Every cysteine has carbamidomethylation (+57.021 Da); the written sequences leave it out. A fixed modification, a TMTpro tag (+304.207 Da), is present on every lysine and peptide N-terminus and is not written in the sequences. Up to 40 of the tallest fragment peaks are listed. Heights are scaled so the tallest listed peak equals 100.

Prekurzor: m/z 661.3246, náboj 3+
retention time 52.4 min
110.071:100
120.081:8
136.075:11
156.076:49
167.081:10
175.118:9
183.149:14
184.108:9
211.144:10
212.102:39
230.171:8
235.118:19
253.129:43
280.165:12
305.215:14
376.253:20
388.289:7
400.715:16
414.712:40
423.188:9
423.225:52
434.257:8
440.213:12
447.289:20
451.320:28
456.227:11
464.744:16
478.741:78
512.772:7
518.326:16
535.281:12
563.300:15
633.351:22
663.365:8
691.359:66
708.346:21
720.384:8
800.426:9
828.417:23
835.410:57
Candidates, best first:
* AAADSDPNLDPLMNPH (confidence 99%)
Protein's organism: Homo sapiens
Precursor neutral mass: 1980.952 Da
Annotation: y1 (156.076); y2 (253.129); y6 (708.346); b1 (376.253); b2 (447.289); b3 (518.326); b4 (633.351); b5 (720.384); b6 (835.410); y2-H2O (235.118); internal DPNL (440.213); internal PLMN (456.227); Imm-H (110.071); intact tag (305.215)

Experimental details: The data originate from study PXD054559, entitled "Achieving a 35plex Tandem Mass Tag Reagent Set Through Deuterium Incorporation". Sample organism: Homo sapiens. Sample conditions: material: cells. Proteins were proteolysed with trypsin. Tandem mass spectra were obtained by HCD.